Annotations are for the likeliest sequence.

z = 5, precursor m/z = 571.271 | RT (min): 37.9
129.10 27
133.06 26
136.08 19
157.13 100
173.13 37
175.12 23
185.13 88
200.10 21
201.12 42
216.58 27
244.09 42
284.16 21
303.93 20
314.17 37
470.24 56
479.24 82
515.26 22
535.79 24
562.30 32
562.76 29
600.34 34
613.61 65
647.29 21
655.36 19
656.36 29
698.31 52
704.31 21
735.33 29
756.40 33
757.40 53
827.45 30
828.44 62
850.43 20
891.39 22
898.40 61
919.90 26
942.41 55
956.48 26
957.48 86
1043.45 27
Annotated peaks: 129.10 (y1-H2O), 284.16 (b3-H2O), 600.34 (b6), 613.61 (y17+++), 647.29 (y18+++), 704.31 (y21+++), 891.39 (y16++), 919.90 (y17++)
Plausible peptides: {"TSIVQAAAGGGTGGGSNN[+0.9840]GKTPVC[+57.0215]HQC[+57.0215]HK": 0.40, "TSIVQAAAGGGTGGGSN[+0.9840]NGKTPVC[+57.0215]HQC[+57.0215]HK": 0.05}
These differ only in where the modification sits.

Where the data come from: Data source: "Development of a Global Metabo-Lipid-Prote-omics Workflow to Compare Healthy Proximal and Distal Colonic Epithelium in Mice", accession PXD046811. Sample species: Mus musculus. Recorded for this sample: genotype: wild type; health: healthy. The protease used was trypsin. Tandem mass spectra were obtained on Q Exactive HF-X by means of HCD fragmentation.